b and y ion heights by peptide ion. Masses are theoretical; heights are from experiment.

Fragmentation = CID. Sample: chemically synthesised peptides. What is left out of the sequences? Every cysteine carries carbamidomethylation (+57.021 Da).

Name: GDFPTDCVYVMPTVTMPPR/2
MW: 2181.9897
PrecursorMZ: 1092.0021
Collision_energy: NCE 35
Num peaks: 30
369.224 14 y3
500.265 4 y4
518.225 1 b5
601.313 11 y5
633.251 3 b6
700.381 2 y6
775.880 1 y13^2+
793.282 3 b7
801.429 3 y7
883.917 2 y15^2+
892.351 16 b8
898.482 100 y8
932.444 56 y16^2+
1005.978 35 y17^2+
1029.522 92 y9
1055.414 17 b9
1063.491 4 y18^2+
1128.590 29 y10
1154.482 39 b10
1285.523 52 b11
1291.654 53 y11
1382.576 1 b12
1390.722 8 y12
1483.623 2 b13
1550.753 10 y13
1582.692 9 b14
1665.780 4 y14
1683.739 4 b15
1766.827 2 y15
1814.780 26 b16

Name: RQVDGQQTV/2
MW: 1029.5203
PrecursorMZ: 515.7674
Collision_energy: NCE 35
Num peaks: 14
219.134 10 y2
285.167 3 b2
347.193 3 y3
384.235 19 b3
406.704 3 b7^2+
457.228 100 b8^2+
475.251 6 y4
499.262 15 b4
556.284 3 b5
647.299 14 y6
684.342 9 b6
746.368 4 y7
812.401 25 b7
913.449 3 b8

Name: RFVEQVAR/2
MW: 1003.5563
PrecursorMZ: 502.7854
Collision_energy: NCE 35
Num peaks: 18
175.119 45 y1
246.156 8 y2
266.648 1 b4^2+
304.177 6 b2
330.677 5 b5^2+
345.224 6 y3
380.211 41 b6^2+
403.245 42 b3
415.730 5 b7^2+
424.735 9 y7^2+
473.283 96 y4
532.288 72 b4
602.326 19 y5
660.346 46 b5
701.394 40 y6
759.415 50 b6
830.452 100 b7
848.462 84 y7

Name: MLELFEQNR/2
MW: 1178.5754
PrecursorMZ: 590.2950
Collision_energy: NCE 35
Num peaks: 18
175.119 2 y1
245.132 29 b2
289.162 11 y2
347.169 2 y5^2+
374.174 45 b3
417.220 24 y3
468.233 10 y7^2+
487.258 36 b4
524.775 11 y8^2+
546.263 63 y4
634.327 25 b5
693.331 100 y5
763.370 14 b6
806.416 59 y6
891.428 9 b7
935.458 71 y7
1005.471 4 b8
1048.542 4 y8

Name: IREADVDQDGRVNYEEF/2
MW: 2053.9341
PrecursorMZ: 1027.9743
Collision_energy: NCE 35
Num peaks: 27
399.235 2 b3
470.272 2 b4
585.299 59 b5
628.305 4 b11^2+
684.367 5 b6
686.294 2 y11^2+
701.278 2 y5
734.861 5 b13^2+
799.394 100 b7
800.346 22 y6
816.392 4 b14^2+
880.914 25 b15^2+
927.453 5 b8
945.435 36 b16^2+
956.447 3 y7
971.432 3 y16^2+
1013.469 80 y8
1042.480 77 b9
1099.501 2 b10
1128.496 4 y9
1256.554 55 y10
1354.671 2 b12
1371.581 6 y11
1470.650 46 y12
1585.677 2 y13
1656.714 3 y14
1785.756 3 y15

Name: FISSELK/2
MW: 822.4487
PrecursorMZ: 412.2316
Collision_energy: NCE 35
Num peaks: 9
260.197 5 y2
261.160 28 b2
348.192 2 b3
389.239 1 y3
476.271 2 y4
563.304 100 y5
564.266 29 b5
676.388 3 y6
677.350 1 b6

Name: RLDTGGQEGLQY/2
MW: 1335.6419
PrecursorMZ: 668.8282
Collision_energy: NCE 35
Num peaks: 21
310.140 14 y2
385.219 6 b3
423.224 2 y3
429.209 2 b8^2+
457.720 14 b9^2+
480.245 3 y4
486.267 4 b4
514.262 48 b10^2+
543.289 3 b5
578.291 100 b11^2+
600.310 3 b6
609.288 6 y5
728.369 16 b7
737.346 1 y6
794.368 2 y7
851.389 2 y8
857.411 25 b8
914.433 22 b9
952.437 3 y9
1027.517 50 b10
1155.575 6 b11

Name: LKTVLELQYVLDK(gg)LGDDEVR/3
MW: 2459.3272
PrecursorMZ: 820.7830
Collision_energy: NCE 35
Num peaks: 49
242.186 5 b2
259.632 1 y4^2+
274.187 6 y2
343.234 4 b3
345.656 1 y6^2+
399.260 3 b7^2+
402.198 4 y7^2+
403.230 13 y3
442.302 8 b4
463.289 2 b8^2+
518.257 22 y4
523.267 21 y8^2+
544.821 5 b9^2+
555.386 9 b5
580.781 10 y9^2+
594.355 3 b10^2+
633.284 20 y5
637.323 30 y10^2+
650.897 7 b11^2+
684.429 13 b6
686.857 17 y11^2+
690.305 100 y6
708.411 11 b12^2+
768.389 25 y12^2+
797.513 24 b7
803.389 60 y7
829.480 6 b13^2+
832.418 7 y13^2+
886.022 26 b14^2+
888.960 22 y14^2+
914.533 10 b15^2+
925.572 15 b8
953.481 39 y15^2+
972.046 17 b16^2+
1010.023 84 y16^2+
1029.560 13 b17^2+
1045.527 15 y8
1059.557 34 y17^2+
1088.635 14 b9
1094.081 18 b18^2+
1110.081 57 y18^2+
1143.615 8 b19^2+
1160.554 16 y9
1187.703 19 b10
1273.638 9 y10
1300.787 13 b11
1372.707 3 y11
1415.814 7 b12
1535.770 2 y12

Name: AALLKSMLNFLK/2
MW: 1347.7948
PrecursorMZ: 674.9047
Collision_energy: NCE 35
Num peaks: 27
256.166 15 b3
260.197 11 y2
358.212 1 b7^2+
369.250 8 b4
383.220 1 y6^2+
407.265 36 y3
471.776 2 b9^2+
490.784 12 y8^2+
497.345 2 b5
521.308 4 y4
545.310 3 b10^2+
547.326 57 y9^2+
584.377 1 b6
601.852 3 b11^2+
603.868 100 y10^2+
634.392 4 y5
639.386 9 y11^2+
715.417 2 b7
765.433 2 y6
828.501 1 b8
852.465 6 y7
942.544 29 b9
980.560 52 y8
1089.613 15 b10
1093.644 14 y9
1202.697 23 b11
1206.728 2 y10

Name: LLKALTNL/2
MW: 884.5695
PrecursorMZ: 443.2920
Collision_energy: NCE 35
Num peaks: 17
132.102 4 y1
213.657 2 b4^2+
227.175 33 b2
246.145 9 y2
330.208 5 y6^2+
347.193 29 y3
355.270 9 b3
377.745 18 b7^2+
386.750 6 y7^2+
426.307 10 b4
460.277 2 y4
531.314 10 y5
539.392 32 b5
640.439 16 b6
659.409 100 y6
754.482 19 b7
772.493 8 y7

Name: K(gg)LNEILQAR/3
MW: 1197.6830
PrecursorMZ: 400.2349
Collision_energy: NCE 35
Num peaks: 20
175.119 2 y1
178.618 2 b2^2+
187.611 3 y3^2+
235.640 1 b3^2+
244.153 21 y4^2+
246.156 9 y2
300.161 9 b4^2+
356.229 49 b2
374.215 49 y3
413.245 19 b6^2+
422.238 2 y7^2+
470.272 4 b3
477.274 9 b7^2+
487.299 100 y4
512.793 2 b8^2+
599.315 39 b4
600.383 16 y5
712.399 17 b5
825.483 1 b6
843.468 2 y7

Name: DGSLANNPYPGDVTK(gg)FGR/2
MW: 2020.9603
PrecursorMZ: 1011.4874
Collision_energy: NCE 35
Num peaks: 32
379.209 9 y3
444.209 2 b5
545.786 3 y9^2+
558.252 2 b6
621.347 6 y4
627.317 2 y10^2+
672.295 6 b7
675.844 6 y11^2+
722.394 10 y5
732.865 3 y12^2+
769.348 2 b8
789.887 6 y13^2+
821.463 14 y6
822.387 3 b15^2+
825.405 10 y14^2+
881.947 6 y15^2+
925.463 3 y16^2+
932.411 13 b9
936.490 4 y7
953.974 8 y17^2+
993.511 15 y8
1090.564 100 y9
1201.512 3 b12
1253.627 10 y10
1300.580 2 b13
1350.680 83 y11
1401.628 1 b14
1464.723 14 y12
1578.766 7 y13
1643.766 4 b15
1649.803 2 y14
1790.834 2 b16